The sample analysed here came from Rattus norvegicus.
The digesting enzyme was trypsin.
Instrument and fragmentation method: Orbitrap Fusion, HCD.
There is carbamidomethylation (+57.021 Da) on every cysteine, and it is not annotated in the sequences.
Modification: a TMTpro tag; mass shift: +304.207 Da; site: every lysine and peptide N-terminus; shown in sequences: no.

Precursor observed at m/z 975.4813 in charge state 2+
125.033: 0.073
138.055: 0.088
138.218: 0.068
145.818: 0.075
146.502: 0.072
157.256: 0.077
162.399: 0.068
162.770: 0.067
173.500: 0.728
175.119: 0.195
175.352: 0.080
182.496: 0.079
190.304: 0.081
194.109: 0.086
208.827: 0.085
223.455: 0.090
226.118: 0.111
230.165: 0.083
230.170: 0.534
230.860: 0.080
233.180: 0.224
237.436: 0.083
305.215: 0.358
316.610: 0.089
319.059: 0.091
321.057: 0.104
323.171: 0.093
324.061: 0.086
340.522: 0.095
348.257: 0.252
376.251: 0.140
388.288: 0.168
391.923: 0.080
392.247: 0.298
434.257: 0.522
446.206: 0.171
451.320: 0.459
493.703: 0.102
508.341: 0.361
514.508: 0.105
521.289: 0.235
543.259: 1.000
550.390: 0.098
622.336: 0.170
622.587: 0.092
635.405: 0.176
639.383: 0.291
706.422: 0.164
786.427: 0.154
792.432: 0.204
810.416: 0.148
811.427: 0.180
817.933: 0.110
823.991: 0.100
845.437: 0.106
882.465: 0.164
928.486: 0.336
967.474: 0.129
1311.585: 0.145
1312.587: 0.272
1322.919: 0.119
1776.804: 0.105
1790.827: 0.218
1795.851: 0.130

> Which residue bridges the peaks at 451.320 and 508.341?
The observed gap, 57.021, agrees with the residue mass of glycine (G), 57.021.

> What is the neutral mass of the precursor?
A neutral mass of 1948.948 Da follows from (m/z − 1.00728) × 2.

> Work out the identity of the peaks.
305.215 -> whole tag, 392.247 -> b1, 451.320 -> y1, 508.341 -> y2, 521.289 -> b2, 622.336 -> b3, 639.383 -> y3, 810.416 -> b5, 811.427 -> y5, 882.465 -> y6, 1311.585 -> b10

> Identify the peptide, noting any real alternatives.
SETTSEEAGDMGK, probability 99%